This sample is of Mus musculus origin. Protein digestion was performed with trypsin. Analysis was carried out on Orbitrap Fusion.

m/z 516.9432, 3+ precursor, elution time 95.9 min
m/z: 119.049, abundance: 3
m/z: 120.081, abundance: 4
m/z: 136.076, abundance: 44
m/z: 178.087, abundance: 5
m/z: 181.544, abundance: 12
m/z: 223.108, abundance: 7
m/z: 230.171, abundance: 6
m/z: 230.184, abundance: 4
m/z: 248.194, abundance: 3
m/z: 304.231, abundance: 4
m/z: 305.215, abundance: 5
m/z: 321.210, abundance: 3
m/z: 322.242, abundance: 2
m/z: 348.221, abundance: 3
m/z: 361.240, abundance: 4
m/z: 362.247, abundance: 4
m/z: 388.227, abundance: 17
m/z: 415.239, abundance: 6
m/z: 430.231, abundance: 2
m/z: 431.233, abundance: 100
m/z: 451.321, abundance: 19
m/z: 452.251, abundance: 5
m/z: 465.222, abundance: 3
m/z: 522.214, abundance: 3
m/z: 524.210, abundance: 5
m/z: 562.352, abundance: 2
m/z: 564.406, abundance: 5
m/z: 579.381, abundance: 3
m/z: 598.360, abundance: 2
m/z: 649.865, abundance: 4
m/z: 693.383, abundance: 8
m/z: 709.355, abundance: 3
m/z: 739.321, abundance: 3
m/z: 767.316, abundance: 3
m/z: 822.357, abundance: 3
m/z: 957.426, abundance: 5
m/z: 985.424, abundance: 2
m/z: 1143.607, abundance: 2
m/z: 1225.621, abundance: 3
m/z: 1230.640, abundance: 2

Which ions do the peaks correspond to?
  451.32 y1
  564.41 y2
  598.36 y7 2+
  649.87 y8 2+
  693.38 y9 2+
  767.32 b6
  985.42 b8
  223.11 a2
  739.32 a6
  957.43 a8
  120.08 immonium F
  136.08 immonium Y
  305.22 cleaved tag

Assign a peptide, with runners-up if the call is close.
YSCQREFALK[+304.2071] [almost certain]

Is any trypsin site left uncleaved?
The sequence shows 1: after R5.

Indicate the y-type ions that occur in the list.
y1, y2, y7, y8 and y9.